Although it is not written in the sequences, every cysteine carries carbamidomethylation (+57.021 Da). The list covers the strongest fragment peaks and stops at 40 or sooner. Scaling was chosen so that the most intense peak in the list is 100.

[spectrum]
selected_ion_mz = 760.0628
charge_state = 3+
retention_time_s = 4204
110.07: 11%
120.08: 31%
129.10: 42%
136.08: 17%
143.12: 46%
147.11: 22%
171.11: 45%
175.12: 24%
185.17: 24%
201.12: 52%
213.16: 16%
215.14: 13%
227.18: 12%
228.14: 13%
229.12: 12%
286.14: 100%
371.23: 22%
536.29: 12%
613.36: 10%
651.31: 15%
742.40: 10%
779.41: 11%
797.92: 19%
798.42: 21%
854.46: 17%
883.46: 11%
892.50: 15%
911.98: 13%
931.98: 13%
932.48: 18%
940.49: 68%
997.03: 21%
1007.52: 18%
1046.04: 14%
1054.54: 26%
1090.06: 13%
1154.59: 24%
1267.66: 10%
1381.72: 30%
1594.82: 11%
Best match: VADIGDINVNLFDLKDTCKK
Est. probability: 99%
Formula: C99H164N26O33S; Calculated monoisotopic mass: 2277.1675 Da; Explained intensity: 82%; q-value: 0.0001; Stretches of unproven order: N8-V9, T17-K19
Identified fragments:
m/z 147.11: y1+
m/z 536.29: y4+
m/z 651.31: y5+
m/z 779.41: y6+
m/z 892.50: y7+
m/z 1007.52: y8+
m/z 1154.59: y9+
m/z 1267.66: y10+
m/z 1381.72: y11+
m/z 1594.82: y13+
m/z 797.92: y13++
m/z 854.46: y14++
m/z 911.98: y15++
m/z 940.49: y16++
m/z 997.03: y17++
m/z 1054.54: y18++
m/z 1090.06: y19++
m/z 171.11: b2+
m/z 286.14: b3+
m/z 129.10: y1-H2O+
m/z 931.98: y16-NH3++
m/z 1046.04: y18-NH3++
m/z 143.12: a2+
m/z 201.12: int(DI-CO)
m/z 228.14: int(IN)
m/z 229.12: int(DI)
m/z 120.08: imm F
m/z 798.42: y13++ 13C
m/z 932.48: y16-NH3++ 13C

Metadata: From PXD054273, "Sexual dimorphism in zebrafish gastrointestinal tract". Sample from Danio rerio. Sample conditions: material: gastrointestinal tract. The proteins were cleaved with trypsin. The fragmentation method was HCD, and the measurements were made on Q Exactive HF.